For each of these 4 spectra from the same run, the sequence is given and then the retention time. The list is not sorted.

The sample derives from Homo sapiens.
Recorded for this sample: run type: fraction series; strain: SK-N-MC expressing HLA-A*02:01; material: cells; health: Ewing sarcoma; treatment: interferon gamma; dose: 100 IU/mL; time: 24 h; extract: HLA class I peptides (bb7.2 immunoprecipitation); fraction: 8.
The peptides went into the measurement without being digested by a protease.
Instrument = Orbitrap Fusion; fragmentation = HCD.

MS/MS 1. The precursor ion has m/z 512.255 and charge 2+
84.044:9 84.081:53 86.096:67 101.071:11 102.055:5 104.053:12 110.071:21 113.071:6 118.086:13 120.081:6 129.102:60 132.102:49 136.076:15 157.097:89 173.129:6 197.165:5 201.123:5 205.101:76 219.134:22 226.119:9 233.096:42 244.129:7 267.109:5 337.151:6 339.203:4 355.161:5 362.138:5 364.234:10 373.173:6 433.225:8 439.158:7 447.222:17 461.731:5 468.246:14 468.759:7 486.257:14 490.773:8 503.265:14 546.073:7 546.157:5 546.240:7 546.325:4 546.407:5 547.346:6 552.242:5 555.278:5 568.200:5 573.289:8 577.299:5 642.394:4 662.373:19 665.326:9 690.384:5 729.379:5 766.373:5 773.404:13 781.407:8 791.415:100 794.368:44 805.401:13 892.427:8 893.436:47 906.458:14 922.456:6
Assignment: TMEDKLSSL
Probability correct: 99%
Peak assignments: 84.04 -> imm E-H2O, 84.08 -> imm K-NH3, 86.10 -> imm L/I, 102.06 -> imm E, 104.05 -> imm M, 132.10 -> y1, 201.12 -> y2-H2O, 205.10 -> a2, 219.13 -> y2, 233.10 -> b2, 355.16 -> internal-EDK-H2O, 362.14 -> b3, 373.17 -> internal-EDK, 461.73 -> y8++, 486.26 -> internal-EDKL, 547.35 -> y5, 662.37 -> y6, 773.40 -> y7-H2O, 791.42 -> y7, 922.46 -> y8
tR = 53.9 min

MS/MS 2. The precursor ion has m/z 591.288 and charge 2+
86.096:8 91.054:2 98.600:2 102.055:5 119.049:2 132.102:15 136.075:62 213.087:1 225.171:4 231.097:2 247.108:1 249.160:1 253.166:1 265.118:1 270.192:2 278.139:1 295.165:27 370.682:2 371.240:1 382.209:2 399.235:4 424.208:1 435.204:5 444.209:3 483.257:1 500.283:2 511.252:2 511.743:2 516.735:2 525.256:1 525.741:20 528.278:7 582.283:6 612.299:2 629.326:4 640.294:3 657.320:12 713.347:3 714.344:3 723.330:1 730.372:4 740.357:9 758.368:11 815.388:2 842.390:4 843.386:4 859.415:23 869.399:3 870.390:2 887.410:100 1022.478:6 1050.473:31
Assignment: RLEEETEYL
Probability correct: 99%
Peak assignments: 86.10 -> imm L/I, 102.06 -> imm E, 132.10 -> y1, 136.08 -> imm Y, 213.09 -> internal-ET-H2O, 231.10 -> internal-ET, 253.17 -> b2-NH3, 270.19 -> b2, 295.17 -> y2, 370.68 -> b6-H2O++, 371.24 -> a3, 382.21 -> b3-NH3, 399.24 -> b3, 424.21 -> y3, 435.20 -> b7-H2O++, 444.21 -> b7++, 500.28 -> a4, 511.25 -> b4-NH3, 516.74 -> b8-H2O++, 525.26 -> y4, 525.74 -> b8++, 528.28 -> b4, 582.28 -> p-H2O++, 629.33 -> a5, 640.29 -> b5-NH3, 657.32 -> b5, 730.37 -> a6, 740.36 -> b6-H2O, 758.37 -> b6, 859.42 -> a7, 869.40 -> b7-H2O, 870.39 -> b7-NH3, 887.41 -> b7, 1022.48 -> a8, 1050.47 -> b8
tR = 53.3 min

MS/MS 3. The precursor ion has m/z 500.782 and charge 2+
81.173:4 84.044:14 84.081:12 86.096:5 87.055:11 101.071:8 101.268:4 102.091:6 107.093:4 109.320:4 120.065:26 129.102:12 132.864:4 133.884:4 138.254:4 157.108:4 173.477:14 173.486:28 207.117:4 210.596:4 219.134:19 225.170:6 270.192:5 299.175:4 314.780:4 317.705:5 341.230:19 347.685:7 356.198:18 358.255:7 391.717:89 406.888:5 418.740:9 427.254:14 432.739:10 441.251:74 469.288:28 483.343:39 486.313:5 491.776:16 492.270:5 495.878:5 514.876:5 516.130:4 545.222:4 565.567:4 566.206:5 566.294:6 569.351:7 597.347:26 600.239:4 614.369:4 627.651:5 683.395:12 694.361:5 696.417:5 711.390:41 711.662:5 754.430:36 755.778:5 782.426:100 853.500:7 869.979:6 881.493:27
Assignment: RLAQQNAVT
Probability correct: 99%
Peak assignments: 84.04 -> imm Q-NH3, 86.10 -> imm L/I, 87.06 -> imm N, 101.07 -> imm Q, 120.07 -> y1, 219.13 -> y2, 270.19 -> b2, 299.18 -> b5++, 341.23 -> b3, 347.69 -> b6-NH3++, 356.20 -> b6++, 391.72 -> b7++, 432.74 -> b8-NH3++, 441.25 -> b8++, 469.29 -> b4, 491.78 -> p-H2O++, 492.27 -> p-NH3++, 569.35 -> a5, 597.35 -> b5, 683.40 -> a6, 694.36 -> b6-NH3, 711.39 -> b6, 754.43 -> a7, 782.43 -> b7, 853.50 -> a8, 881.49 -> b8
tR = 24.5 min

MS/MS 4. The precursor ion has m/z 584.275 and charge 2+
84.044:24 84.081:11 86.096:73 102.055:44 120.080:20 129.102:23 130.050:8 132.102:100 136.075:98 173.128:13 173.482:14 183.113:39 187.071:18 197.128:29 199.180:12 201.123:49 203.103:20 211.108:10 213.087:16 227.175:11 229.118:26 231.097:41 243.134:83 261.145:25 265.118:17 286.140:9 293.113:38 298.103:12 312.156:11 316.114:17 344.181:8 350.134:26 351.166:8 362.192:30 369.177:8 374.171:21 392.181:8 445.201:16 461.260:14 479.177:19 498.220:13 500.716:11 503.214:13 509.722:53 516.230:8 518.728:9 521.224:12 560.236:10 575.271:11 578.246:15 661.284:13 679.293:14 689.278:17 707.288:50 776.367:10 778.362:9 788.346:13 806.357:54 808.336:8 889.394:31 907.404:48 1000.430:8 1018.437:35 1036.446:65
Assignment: EVYEGEVTEL
Probability correct: 99%
Peak assignments: 84.04 -> imm E-H2O, 86.10 -> imm L/I, 102.06 -> a1, 132.10 -> y1, 136.08 -> imm Y, 187.07 -> internal-EG, 201.12 -> a2, 203.10 -> internal-TE-CO, 211.11 -> b2-H2O, 213.09 -> internal-TE-H2O, 229.12 -> b2, 231.10 -> internal-TE, 243.13 -> y2-H2O, 261.15 -> y2, 265.12 -> internal-YE-CO, 286.14 -> internal-GEV, 293.11 -> internal-YE, 298.10 -> internal-EGE-H2O, 316.11 -> internal-EGE, 344.18 -> y3-H2O, 350.13 -> internal-YEG, 362.19 -> y3, 374.17 -> b3-H2O, 392.18 -> b3, 461.26 -> y4, 479.18 -> internal-YEGE, 503.21 -> b4-H2O, 521.22 -> b4, 560.24 -> b5-H2O, 575.27 -> p-H2O++, 578.25 -> b5, 679.29 -> a6, 689.28 -> b6-H2O, 707.29 -> b6, 776.37 -> y7, 778.36 -> a7, 788.35 -> b7-H2O, 806.36 -> b7, 889.39 -> b8-H2O, 907.40 -> b8, 1018.44 -> b9-H2O, 1036.45 -> b9
tR = 69.6 min